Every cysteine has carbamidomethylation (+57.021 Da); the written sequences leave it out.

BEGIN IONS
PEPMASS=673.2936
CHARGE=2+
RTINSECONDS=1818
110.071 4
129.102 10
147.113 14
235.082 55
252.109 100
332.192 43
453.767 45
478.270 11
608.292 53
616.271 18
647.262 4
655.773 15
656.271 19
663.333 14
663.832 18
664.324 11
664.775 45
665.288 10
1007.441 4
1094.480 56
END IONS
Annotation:
- immonium H, 110.071
- y1-H2O, 129.102
- y1, 147.113
- b2-NH3, 235.082
- b2, 252.109
- y3, 332.192
- y11++, 616.271
- precursor-NH3++, 664.775
- y9, 1007.441
- y10, 1094.480
First choice: NHSDSECAIGQK (strong, 90%)
PTMs: only the fixed ones
Chemical formula: C52H84N18O22S
Explained intensity: 64%
Bonds covered: 5 of 11
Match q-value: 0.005
Protein match: Uncharacterized protein (PP_5467, A0A140FW16)
Protein positions: 357-368
Organism: Pseudomonas putida
Measured neutral mass: 1344.573 Da
Order not shown by the fragments: D4-I9, G10-Q11

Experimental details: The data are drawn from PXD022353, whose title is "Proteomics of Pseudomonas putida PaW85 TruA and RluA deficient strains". Origin (species): Pseudomonas putida KT2440. Recorded for this sample: strain: PaW85 (KT2440 isogenic); material: whole cells; genotype: rluA deletion; medium: M9 glucose + casamino acids; time: mid-log phase. Cleaved with trypsin. Instrument for these spectra: LTQ Orbitrap XL.